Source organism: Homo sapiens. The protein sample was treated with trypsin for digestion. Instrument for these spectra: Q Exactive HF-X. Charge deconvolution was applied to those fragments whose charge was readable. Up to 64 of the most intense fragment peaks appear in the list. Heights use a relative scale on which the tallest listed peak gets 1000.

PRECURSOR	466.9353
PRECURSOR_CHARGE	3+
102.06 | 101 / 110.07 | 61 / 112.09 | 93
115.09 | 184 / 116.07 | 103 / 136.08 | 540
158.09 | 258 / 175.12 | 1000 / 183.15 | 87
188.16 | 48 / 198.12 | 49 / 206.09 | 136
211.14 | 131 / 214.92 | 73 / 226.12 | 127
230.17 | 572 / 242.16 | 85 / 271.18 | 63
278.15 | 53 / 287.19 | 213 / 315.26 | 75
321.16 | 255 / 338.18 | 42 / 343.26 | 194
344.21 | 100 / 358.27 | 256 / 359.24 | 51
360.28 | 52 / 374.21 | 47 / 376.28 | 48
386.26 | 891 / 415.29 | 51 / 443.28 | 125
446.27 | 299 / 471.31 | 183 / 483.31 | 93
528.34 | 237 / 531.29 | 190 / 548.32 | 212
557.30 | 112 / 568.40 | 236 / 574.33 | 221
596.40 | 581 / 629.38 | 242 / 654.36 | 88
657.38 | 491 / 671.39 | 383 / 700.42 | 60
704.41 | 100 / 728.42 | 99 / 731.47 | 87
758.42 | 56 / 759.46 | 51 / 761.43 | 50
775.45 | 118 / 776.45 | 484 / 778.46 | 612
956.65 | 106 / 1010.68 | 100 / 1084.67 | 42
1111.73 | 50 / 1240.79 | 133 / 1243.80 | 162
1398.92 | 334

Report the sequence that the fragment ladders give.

The neutral mass calculated from the precursor m/z 466.9353 and charge 3+ is 1397.784 Da.

y ladder, read from the C-terminal end, beginning with water plus a proton (19.018):
y1 175.12: +156.10 = R
y3 359.24: +184.12 = a gap, perhaps A + L/I
y4 446.27: +87.03 = S
y5 574.33: +128.06 = Q
y6 671.39: +97.06 = P
Last y ion to whole peptide (MH+): 727.40 = a gap (residues unknown)

b series, read from the N-terminus, starting from a proton (1.007):
b1 343.26: +342.25 = L/I with the terminal +229.16
b2 471.31: +128.05 = Q
b3 528.34: +57.03 = G
b4 657.38: +129.04 = E
b5 728.42: +71.04 = A

The steps fix [TMT6plex]-LQGEAPQS{184.12}R, where a mass stands for residues that they leave open. Each L may be isoleucine.

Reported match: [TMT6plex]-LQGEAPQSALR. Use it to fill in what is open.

184.12 = AL (calculated 184.121)
Its calculated mass is 1397.783 Da, and the precursor gives 1397.784.

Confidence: 0.99
Fragment matches:
  102.06 imm E
  112.09 imm R-NH3
  158.09 y1-NH3
  175.12 y1
  230.17 tag ion
  271.18 y2-NH3
  315.26 a1
  343.26 b1
  359.24 y3
  446.27 y4
  471.31 b2
  528.34 b3
  557.30 y5-NH3
  574.33 y5
  629.38 a4
  654.36 y6-NH3
  657.38 b4
  671.39 y6
  700.42 a5
  728.42 b5